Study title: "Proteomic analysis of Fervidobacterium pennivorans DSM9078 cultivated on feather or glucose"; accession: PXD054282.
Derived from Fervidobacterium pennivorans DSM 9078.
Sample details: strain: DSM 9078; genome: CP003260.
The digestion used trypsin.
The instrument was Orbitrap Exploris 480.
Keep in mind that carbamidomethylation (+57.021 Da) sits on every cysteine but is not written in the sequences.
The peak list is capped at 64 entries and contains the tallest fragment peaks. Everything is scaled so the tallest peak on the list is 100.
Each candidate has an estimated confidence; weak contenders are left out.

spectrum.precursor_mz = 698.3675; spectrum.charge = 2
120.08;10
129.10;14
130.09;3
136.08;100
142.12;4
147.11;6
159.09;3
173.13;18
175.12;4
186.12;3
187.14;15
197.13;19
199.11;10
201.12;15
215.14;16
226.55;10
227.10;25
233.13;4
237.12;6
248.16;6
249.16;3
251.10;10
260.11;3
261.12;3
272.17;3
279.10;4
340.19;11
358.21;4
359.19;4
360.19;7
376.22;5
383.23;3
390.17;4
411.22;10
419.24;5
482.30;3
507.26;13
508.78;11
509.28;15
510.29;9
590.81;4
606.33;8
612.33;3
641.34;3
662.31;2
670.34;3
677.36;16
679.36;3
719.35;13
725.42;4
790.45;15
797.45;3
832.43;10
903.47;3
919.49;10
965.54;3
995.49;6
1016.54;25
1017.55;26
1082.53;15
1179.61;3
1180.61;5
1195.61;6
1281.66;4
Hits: {"SIISYIGQDFPR": "secure, 99%"}
Mods: none
Molecular formula: C64H98N16O19
Calculated monoisotopic mass: 1394.7194 Da
Precursor mass error: +0.7 ppm
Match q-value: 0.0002
Protein match: Peptidyl-tRNA hydrolase (pth, H9UBU9)
Residues: 104-115
Precursor neutral mass: 1394.720 Da
Order taken from the database: S1-I2, G7-D9
Annotated peaks:
136.08 immonium Y
173.13 a2
1082.53 y9
201.12 b2
719.35 y6
832.43 y7
120.08 immonium F
995.49 y8
1195.61 y10
419.24 y3
175.12 y1
383.23 b4-H2O
272.17 y2